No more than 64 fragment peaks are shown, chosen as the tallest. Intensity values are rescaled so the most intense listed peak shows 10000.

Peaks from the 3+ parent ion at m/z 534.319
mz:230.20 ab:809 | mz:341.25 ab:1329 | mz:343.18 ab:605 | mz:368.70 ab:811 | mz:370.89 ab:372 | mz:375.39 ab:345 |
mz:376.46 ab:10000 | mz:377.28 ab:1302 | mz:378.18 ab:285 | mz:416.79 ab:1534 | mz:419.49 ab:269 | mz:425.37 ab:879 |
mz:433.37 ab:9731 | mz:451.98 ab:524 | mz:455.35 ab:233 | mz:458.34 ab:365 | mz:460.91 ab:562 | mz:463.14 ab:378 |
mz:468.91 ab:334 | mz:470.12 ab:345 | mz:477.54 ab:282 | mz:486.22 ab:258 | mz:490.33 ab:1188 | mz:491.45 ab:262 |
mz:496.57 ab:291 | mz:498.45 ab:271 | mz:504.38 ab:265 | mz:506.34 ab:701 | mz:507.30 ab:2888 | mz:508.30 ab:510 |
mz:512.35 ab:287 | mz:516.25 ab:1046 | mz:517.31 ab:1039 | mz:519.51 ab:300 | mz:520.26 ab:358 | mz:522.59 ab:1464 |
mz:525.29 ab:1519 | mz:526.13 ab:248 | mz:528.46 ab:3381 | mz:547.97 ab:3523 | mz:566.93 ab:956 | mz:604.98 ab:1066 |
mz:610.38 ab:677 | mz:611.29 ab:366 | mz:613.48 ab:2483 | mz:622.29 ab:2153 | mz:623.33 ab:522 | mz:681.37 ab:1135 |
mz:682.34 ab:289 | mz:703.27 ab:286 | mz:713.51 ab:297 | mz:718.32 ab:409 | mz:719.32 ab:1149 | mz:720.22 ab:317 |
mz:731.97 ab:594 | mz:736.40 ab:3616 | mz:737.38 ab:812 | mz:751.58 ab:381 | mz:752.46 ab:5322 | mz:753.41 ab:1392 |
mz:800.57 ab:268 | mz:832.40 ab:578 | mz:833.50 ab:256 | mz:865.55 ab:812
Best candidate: [TMT6plex]-GLPIAAINDMK[TMT6plex] - 0.99
Mods: a TMT 6/10/11-plex tag on the N-terminus and a TMT 6/10/11-plex tag on K11
Calculated monoisotopic mass: 1599.9424 Da
Cleavages seen: 7 of 10
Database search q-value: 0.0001
Specificity: one end was not made by the enzyme
Residues whose order the peaks leave open: G1-I4
Fragment ions: 341.25 (b_5++); 368.70 (y_4++); 376.46 (b_6++ or y_1); 425.37 (y_5++); 433.37 (b_7++); 460.91 (y_6++); 490.33 (b_8++ or y_2-NH3); 507.30 (y_2); 508.30 (y_2 iso1); 528.46 (precursor-H2O+++); 547.97 (b_9++); 610.38 (b_4); 613.48 (b_10++); 622.29 (y_3); 623.33 (y_3 iso1); 681.37 (b_5); 682.34 (b_5 iso1); 718.32 (y_4-H2O); 719.32 (y_4-NH3); 720.22 (y_4-NH3 iso1); 736.40 (y_4); 737.38 (y_4 iso1); 752.46 (b_6); 753.41 (b_6 iso1); 865.55 (b_7)

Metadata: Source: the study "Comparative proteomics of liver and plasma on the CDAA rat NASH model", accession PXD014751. Taxon: Rattus norvegicus. Rats were fed a choline-deficient L-amino acid-defined (CDAA) diet with cholesterol to induce NASH or a choline-supplemented (CSAA) control diet, and liver and plasma were profiled by TMT proteomics at 12 weeks to find fibrosis-predictive plasma biomarkers. Healthy and diseased animals were distributed equally across TMT plexes, and the results were integrated with liver RNA-Seq and histology. Recorded for this sample: strain: Han Wistar (RjHan:WI); time: 12 weeks on diet; diet: CDAA and CSAA animals mixed in one TMT plex. Cleavage enzyme: trypsin. These are CID spectra acquired on Orbitrap Fusion Lumos. The fragment scans are low resolution (about ±0.5 m/z).